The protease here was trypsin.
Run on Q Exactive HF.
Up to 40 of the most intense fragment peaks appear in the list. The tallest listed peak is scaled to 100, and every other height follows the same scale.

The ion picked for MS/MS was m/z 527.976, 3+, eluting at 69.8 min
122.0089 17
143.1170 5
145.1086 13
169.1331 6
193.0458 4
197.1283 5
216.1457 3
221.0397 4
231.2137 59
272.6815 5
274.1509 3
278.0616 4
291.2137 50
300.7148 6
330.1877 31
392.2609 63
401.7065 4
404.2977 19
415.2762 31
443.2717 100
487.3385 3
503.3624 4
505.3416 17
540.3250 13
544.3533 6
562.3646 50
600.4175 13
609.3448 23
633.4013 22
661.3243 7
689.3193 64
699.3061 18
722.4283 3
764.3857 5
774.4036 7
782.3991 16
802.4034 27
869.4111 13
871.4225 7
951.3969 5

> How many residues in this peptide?
11 residues long.

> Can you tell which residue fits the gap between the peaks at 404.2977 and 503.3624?
Delta = 99.0647; match: valine (V) (residue mass 99.0684).

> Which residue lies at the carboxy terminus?
Lysine, symbol K.

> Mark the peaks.
y1 +K[+144.1021] (291.2137) | y2 +I (404.2977) | y3 +V (503.3624) | y4 +P (600.4175) | y4++ (300.7148) | b1 +[+144.1021]-E (274.1509) | b4 +YFD (699.3061) | b6 +LG (869.4111) | tag ion (145.1086)

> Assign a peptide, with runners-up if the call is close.
[+144.1021]-EYFDLGLPVIK[+144.1021] (99%)
Apparently also in the isolation window: [+144.1021]-ANIPC[+45.9877]LC[+45.9877]AGLTK[+144.1021], 3+, precursor 528.61. Ions: b2 (330.1877) | y2 (392.2609) | b3 (443.2717) | y3 (505.3416) | b4 (540.3250) | y4 (562.3646) | y5 (633.4013) | b5 (689.3193) | y6 (782.3991) | b6 (802.4034) | b7 (951.3969)